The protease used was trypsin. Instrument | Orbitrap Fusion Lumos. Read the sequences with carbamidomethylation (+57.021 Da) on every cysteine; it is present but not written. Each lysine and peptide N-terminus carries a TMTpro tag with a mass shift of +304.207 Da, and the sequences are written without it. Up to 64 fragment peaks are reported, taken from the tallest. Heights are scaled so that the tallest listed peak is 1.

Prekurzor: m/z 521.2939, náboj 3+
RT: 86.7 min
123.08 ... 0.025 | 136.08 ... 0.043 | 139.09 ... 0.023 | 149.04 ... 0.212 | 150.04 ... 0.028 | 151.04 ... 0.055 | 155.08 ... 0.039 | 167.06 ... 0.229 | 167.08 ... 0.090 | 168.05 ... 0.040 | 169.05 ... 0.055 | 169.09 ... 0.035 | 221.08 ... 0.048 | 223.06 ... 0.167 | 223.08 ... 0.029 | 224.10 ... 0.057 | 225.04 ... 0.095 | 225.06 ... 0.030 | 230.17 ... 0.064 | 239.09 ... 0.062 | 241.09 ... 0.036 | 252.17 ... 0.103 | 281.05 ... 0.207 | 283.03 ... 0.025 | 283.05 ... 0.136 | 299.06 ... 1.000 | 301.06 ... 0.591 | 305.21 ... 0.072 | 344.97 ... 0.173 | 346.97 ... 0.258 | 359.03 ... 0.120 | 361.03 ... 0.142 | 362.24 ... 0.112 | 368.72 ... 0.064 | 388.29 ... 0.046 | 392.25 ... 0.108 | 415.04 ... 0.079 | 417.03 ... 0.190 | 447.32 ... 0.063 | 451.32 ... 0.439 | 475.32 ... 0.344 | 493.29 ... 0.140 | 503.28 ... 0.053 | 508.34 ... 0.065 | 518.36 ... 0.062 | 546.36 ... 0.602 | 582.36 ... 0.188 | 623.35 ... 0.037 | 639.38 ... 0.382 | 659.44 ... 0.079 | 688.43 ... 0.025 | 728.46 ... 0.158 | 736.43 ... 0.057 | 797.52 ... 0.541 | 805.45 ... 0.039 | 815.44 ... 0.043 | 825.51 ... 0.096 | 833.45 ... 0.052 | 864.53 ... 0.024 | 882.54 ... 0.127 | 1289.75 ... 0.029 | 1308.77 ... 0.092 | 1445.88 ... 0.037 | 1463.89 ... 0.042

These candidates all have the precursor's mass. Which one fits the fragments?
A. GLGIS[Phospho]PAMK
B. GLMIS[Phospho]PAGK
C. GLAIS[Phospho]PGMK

Choice C (GLAIS[Phospho]PGMK).

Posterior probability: 99%
Identified fragments: 546.36 (b3), 451.32 (y1), 639.38 (y3), 475.32 (b2), 582.36 (y2), 728.46 (b5-98), 882.54 (b7-98), 362.24 (b1), 825.51 (b6-98), 659.44 (b4), 305.21 (cleaved tag), 368.72 (y4^2), 447.32 (a2), 518.36 (a3), 736.43 (y4), 805.45 (y5-98)